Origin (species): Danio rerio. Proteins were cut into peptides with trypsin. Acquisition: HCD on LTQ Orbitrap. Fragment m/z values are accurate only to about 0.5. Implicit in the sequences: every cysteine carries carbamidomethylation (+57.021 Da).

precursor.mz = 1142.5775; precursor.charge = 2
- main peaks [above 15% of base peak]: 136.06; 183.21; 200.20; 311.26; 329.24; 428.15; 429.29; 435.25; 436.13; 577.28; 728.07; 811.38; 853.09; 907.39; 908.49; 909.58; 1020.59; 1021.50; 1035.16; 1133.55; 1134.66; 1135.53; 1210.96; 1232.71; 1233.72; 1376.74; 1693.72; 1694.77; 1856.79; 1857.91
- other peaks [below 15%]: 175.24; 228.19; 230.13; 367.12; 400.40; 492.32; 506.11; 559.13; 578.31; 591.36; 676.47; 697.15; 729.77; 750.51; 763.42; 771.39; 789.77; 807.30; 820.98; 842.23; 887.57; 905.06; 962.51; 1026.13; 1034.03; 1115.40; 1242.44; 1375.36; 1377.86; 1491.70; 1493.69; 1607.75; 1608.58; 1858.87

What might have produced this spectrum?
VTQVYSDDGSVIIGSSVAAPYR
How sure: 99%

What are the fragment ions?
136.06: immonium Y; 175.24: y1; 183.21: b2-18; 311.26: b3-18; 329.24: b3; 400.40: a4; 428.15: b4; 435.25: y3; 436.13: y3 isotope; 506.11: y4; 577.28: y5; 578.31: y5 isotope; 591.36: b5; 676.47: y6; 763.42: y7; 907.39: y9; 1020.59: y10; 1021.50: y10 isotope; 1232.71: y12; 1233.72: y12 isotope; 1376.74: y14; 1377.86: y14 isotope; 1491.70: y15; 1693.72: y17; 1856.79: y18; 1857.91: y18 isotope